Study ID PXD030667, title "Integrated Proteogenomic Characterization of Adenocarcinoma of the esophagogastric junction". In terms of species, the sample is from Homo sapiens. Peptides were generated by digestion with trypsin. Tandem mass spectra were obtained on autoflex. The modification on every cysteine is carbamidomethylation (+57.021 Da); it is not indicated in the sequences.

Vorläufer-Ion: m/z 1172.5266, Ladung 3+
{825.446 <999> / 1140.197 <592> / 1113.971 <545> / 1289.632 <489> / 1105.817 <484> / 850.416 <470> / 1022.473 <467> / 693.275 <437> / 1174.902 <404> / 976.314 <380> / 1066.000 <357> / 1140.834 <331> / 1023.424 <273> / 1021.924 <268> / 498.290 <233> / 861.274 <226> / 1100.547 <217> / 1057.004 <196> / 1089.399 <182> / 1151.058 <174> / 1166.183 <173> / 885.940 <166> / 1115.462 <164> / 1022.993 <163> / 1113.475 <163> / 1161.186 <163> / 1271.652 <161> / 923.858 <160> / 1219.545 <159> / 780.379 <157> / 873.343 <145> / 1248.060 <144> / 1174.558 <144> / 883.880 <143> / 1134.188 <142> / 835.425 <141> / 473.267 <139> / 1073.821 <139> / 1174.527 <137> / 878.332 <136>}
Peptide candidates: no peptide assigned